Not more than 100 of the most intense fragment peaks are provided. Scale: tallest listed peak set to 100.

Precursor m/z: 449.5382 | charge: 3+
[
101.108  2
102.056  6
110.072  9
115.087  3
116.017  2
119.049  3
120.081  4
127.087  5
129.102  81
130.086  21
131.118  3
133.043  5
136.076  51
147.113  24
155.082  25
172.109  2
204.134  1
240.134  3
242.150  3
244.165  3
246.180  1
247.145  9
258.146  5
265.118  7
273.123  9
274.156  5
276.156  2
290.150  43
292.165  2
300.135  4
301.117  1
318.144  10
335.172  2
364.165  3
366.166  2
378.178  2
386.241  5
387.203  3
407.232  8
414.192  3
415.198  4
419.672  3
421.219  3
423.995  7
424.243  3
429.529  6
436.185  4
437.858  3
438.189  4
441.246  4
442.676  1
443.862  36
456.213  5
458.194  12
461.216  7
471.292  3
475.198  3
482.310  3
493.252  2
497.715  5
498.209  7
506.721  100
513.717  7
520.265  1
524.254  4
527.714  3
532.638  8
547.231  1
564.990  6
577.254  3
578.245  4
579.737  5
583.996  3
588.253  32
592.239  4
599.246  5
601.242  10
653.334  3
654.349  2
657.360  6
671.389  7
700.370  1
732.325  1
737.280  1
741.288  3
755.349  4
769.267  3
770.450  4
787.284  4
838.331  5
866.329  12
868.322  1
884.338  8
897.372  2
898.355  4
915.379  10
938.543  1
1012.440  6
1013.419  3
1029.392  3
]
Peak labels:
m/z 147.113: y(1)
m/z 276.156: y(2)
m/z 436.185: y(3)
m/z 599.246: y(4)
m/z 755.349: y(5)
m/z 378.178: y(5) 2+
m/z 915.379: y(6)
m/z 458.194: y(6) 2+
m/z 1012.440: y(7)
m/z 506.721: y(7) 2+
m/z 588.253: y(8) 2+
m/z 172.109: b(1)
m/z 335.172: b(2)
m/z 456.213: b(6) 2+
m/z 129.102: y(1)-H2O
m/z 130.086: y(1)-NH3
m/z 258.146: y(2)-H2O
m/z 897.372: y(6)-H2O
m/z 898.355: y(6)-NH3
m/z 497.715: y(7)-H2O 2+
m/z 498.209: y(7)-NH3 2+
m/z 579.737: y(8)-NH3 2+
m/z 318.144: b(2)-NH3
m/z 415.198: b(3)-NH3
m/z 366.166: b(5)-NH3 2+
m/z 527.714: b(7)-NH3 2+
m/z 592.239: b(8)-NH3 2+
m/z 443.862: precursor-NH3 3+
m/z 414.192: internal PC[+57.0215]R
m/z 577.254: internal YPC[+57.0215]R
m/z 866.329: internal PC[+57.0215]RYC[+57.0215]E
m/z 101.108: imm. K
m/z 102.056: imm. E
m/z 133.043: imm. C(cam)
m/z 136.076: imm. Y
Plausible peptides:
1. [+43.0058]-KYPC[+57.0215]RYC[+57.0215]EK (0.99)
Modifications: carbamylation on the N-terminus, carbamidomethylation on C4 and carbamidomethylation on C7; Precursor mass error: +1.5 ppm

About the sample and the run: The analysed material came from Homo sapiens. Sample details: strain: U2OS; treatment: untreated; time: 0 h; extract: His10-SUMO-2 conjugate purification (denaturing). enzyme=trypsin. Method used for fragmentation: HCD.